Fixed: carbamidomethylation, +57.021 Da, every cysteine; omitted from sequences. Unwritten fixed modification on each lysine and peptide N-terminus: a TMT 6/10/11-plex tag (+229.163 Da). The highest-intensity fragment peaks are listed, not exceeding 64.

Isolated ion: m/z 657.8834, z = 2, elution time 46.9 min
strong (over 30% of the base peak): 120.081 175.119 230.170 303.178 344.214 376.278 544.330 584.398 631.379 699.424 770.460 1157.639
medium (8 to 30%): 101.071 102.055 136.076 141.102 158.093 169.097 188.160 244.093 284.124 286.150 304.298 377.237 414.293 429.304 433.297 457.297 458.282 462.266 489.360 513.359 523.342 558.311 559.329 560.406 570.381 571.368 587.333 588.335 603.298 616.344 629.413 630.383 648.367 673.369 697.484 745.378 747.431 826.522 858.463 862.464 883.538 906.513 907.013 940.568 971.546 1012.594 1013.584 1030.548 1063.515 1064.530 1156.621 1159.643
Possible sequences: {"NLLEALEQR": 0.99}
PTMs: only the fixed ones | Chemical formula: C54[13C]4H100N15[15N]O18 | Mass error: +1.2 ppm | Share of listed intensity explained: 40% | Bonds covered: 8 of 8 | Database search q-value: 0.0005 | Protein: Coiled-coil and C2 domain-containing protein 1A (Cc2d1a, Q66HA5) | Precursor neutral mass: 1313.752 Da | Order taken from the database: none
Peak annotations: y(1) = 175.119 | y(2) = 303.178 | y(5) = 616.344 | y(6) = 745.378 | y(7) = 858.463 | y(8) = 971.546 | b(1) = 344.214 | b(2) = 457.297 | b(3) = 570.381 | b(4) = 699.424 | b(5) = 770.460 | b(6) = 883.538 | b(7) = 1012.594 | y(1)-NH3 = 158.093 | y(2)-NH3 = 286.150 | a(2) = 429.304 | imm(Q) = 101.071 | imm(E) = 102.055 | tag ion = 230.170
Likely also present: AIVAIENPADVSVISSR, 3+, precursor 657.38. Ions: b(2) = 414.293 | y(4) = 462.266 | b(3) = 513.359 | b(4) = 584.398 | y(6) = 648.367 | b(5) = 697.484 | y(7) = 747.431 | b(6) = 826.522 | y(8) = 862.464 | b(7) = 940.568 | y(10) = 1030.548

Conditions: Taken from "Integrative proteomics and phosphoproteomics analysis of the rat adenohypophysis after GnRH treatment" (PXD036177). The sample originates from Rattus norvegicus. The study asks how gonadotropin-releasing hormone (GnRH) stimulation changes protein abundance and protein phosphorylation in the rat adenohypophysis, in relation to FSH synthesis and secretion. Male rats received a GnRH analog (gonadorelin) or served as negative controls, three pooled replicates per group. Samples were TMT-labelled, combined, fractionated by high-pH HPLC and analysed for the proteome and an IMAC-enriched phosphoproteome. Sample conditions: material: adenohypophysis; multiplexed conditions: negative control and GnRH (gonadorelin) treated. Enzyme: trypsin. Peptides were fragmented with HCD and the spectra were recorded on Q Exactive HF.